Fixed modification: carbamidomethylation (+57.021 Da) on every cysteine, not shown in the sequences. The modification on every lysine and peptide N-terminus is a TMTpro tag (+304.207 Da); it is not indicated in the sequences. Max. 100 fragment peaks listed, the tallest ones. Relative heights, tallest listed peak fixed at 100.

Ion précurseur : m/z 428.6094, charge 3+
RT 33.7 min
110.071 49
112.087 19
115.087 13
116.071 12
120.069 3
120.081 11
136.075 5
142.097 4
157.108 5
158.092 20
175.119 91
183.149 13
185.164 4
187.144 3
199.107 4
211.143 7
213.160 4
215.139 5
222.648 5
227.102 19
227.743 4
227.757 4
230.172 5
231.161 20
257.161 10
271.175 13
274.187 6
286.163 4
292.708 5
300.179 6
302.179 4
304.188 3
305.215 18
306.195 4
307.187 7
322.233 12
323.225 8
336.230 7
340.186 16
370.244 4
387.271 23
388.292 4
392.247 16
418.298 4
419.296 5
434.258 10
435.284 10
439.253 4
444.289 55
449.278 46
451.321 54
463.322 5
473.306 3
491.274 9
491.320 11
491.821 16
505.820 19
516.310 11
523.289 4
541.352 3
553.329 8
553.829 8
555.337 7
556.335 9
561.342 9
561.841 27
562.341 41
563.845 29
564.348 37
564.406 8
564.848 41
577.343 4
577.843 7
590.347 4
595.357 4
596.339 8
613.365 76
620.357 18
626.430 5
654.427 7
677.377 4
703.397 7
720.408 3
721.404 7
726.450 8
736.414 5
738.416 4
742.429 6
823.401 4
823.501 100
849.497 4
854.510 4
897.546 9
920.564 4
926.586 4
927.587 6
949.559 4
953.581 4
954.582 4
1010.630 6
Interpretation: RPLPELVR (99%)
Modified residues: only the fixed ones | Calculated mass: 1282.8046 Da | Share of listed intensity explained: 42% | Protein: Ubiquitin carboxyl-terminal hydrolase 13 (USP13, Q92995) | Organism: Homo sapiens | Observed mass: 1282.806 Da | Order not fixed by the main ion series: none
Fragment annotation: 175.119 is y1, 274.187 is y2, 387.271 is y3, 516.310 is y4, 613.365 is y5, 307.187 is y5^2+, 726.450 is y6, 823.501 is y7, 231.161 is b1^2+, 336.230 is b3^2+, 897.546 is b5, 449.278 is b5^2+, 1010.630 is b6, 505.820 is b6^2+, 157.108 is y1-H2O, 158.092 is y1-NH3, 257.161 is y2-NH3, 370.244 is y3-NH3, 595.357 is y5-H2O, 596.339 is y5-NH3, 271.175 is b2-NH3^2+, 654.427 is b3-NH3, 340.186 is int(LPE), 439.253 is int(PELV), 112.087 is imm(R-NH3), 305.215 is cleaved tag

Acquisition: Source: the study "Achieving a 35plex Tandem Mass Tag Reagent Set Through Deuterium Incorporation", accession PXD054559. The material is from Homo sapiens. Sample details: material: cells. The digest was prepared with trypsin. The data were collected using HCD fragmentation.